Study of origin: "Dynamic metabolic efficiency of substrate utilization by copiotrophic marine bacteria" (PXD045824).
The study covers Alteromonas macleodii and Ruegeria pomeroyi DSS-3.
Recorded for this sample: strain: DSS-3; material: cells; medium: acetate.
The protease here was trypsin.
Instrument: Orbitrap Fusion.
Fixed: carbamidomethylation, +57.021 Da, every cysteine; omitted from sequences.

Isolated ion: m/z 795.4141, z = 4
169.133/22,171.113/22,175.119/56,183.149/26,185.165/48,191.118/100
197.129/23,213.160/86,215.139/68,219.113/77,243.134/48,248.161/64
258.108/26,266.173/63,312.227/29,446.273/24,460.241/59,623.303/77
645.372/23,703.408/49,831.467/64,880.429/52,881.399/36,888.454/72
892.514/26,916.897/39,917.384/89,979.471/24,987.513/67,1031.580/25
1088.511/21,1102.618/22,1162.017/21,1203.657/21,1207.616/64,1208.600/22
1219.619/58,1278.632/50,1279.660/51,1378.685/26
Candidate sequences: {"IEGNEQFAADVAHEIKNPLASLQSAVGTLR": "very likely, 90%"}
Mods: none
Elemental formula: C138H224N40O46
Share of listed intensity explained: 22%
Backbone bonds with an ion: 8 of 29
Source protein: histidine kinase (chvG, Q5LVJ0)
Residues the ladder does not order: I1-E2, G3-A12, H13-L19, S21-L22, S24-V26, G27-L29
Explained peaks:
y1	175.119
y4	446.273
y7	703.408
y8	831.467
y10	1031.580
y11	1102.618
y18^3	645.372
b2	243.134
a2	215.139
AAD internal	258.108